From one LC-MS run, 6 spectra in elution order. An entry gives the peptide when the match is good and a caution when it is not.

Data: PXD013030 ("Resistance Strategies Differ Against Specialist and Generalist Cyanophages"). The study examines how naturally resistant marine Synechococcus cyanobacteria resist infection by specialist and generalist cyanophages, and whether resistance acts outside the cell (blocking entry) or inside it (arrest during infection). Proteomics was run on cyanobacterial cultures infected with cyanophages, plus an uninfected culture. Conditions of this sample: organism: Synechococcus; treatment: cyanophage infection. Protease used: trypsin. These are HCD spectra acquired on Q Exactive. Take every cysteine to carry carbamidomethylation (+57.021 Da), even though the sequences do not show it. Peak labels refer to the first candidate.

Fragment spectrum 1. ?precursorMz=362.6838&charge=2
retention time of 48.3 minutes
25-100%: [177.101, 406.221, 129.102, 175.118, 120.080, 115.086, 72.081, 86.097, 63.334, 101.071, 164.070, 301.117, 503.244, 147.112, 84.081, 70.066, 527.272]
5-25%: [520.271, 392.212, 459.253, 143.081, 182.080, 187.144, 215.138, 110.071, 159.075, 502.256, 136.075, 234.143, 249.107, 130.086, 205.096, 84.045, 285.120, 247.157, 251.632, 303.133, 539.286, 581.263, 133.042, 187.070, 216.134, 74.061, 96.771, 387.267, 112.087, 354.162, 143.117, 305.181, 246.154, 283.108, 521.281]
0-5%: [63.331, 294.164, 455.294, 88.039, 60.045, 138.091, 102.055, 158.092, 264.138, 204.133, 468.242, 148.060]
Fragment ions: y1 at 147.11, y2 at 234.14, y3 at 305.18, y4 at 392.21, y5 at 520.27, b2 at 205.10, y1-18 at 129.10, y1-17 at 130.09, y2-18 at 216.13, y5-18 at 502.26, y5-17 at 503.24, y5-18(2+) at 251.63, a2 at 177.10, Imm-S at 60.05, Imm-Q-17 at 84.05, Imm-K-17 at 84.08, Imm-Q at 101.07, Imm-F at 120.08
Leading candidate: GFQSASK
Certainty: 90%
Other contenders: nothing close
Theoretical neutral mass: 723.3552 Da
Error: -2.9 ppm

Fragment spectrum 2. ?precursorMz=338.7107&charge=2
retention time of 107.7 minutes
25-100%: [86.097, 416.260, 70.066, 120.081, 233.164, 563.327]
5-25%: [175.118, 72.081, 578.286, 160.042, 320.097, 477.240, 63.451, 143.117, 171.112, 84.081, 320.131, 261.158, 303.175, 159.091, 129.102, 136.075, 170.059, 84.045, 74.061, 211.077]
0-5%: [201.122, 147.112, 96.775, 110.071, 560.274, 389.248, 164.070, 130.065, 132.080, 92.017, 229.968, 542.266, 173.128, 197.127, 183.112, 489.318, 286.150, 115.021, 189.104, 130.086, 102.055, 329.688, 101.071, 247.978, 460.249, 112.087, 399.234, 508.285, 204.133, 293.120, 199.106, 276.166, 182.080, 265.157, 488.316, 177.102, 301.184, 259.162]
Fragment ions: none made
Leading candidate: no peptide assigned

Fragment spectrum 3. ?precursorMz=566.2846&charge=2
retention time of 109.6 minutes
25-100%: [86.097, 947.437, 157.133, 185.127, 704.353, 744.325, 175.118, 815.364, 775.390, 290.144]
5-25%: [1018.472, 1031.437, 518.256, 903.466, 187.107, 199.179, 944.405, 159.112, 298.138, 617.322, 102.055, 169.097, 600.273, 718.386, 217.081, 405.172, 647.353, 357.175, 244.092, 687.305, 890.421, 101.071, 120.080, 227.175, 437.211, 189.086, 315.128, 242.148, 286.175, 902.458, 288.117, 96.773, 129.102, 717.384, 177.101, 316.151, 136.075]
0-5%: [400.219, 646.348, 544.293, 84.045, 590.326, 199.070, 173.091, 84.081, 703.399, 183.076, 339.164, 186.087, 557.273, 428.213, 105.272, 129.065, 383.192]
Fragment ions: none made
Leading candidate: unknown

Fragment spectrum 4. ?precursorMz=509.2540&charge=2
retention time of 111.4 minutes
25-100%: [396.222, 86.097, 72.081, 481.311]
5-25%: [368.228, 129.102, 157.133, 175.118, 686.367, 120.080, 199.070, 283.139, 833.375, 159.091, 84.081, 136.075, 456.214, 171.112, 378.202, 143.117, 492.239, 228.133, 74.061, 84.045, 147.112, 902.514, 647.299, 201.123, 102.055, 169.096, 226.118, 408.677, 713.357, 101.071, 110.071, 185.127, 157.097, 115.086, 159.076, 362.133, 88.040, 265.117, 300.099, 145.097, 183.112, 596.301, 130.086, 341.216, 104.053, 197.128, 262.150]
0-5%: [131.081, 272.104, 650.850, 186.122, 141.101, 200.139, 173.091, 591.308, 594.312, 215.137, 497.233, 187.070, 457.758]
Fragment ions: y1 at 147.11, y6 at 647.30, y7 at 833.38, b2 at 185.13, y1-18 at 129.10, y1-17 at 130.09, y2-18 at 200.14, y2-17 at 201.12, y7-17(2+) at 408.68, a2 at 157.13, Imm-E-18 at 84.05, Imm-K-17 at 84.08, Imm-L/I at 86.10, Imm-E at 102.06, Imm-W at 159.09
Leading candidate: ALWNEGEAK
Certainty: 55%
Other contenders: something unlisted - 45%

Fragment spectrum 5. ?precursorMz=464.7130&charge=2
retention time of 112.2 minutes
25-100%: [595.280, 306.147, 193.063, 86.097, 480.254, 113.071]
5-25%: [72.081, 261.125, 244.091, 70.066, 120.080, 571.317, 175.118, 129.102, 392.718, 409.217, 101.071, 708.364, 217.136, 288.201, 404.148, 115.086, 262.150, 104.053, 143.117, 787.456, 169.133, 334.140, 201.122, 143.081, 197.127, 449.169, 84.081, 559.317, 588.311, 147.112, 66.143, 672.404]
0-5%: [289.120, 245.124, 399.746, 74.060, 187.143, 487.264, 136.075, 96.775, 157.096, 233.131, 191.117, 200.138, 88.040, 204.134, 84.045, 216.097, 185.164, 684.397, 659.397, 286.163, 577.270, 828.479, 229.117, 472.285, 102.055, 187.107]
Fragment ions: none made
Leading candidate: unassigned

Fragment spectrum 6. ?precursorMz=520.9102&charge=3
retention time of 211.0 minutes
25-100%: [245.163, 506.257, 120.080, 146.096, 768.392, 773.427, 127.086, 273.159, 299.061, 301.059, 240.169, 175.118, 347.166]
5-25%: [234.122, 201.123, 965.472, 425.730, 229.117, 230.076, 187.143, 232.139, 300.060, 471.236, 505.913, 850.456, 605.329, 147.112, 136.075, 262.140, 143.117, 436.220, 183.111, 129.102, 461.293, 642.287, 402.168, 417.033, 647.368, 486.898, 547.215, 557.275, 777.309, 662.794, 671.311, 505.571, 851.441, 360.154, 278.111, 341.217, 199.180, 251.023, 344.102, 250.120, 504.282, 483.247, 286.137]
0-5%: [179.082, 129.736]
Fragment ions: none made
Leading candidate: no reliable match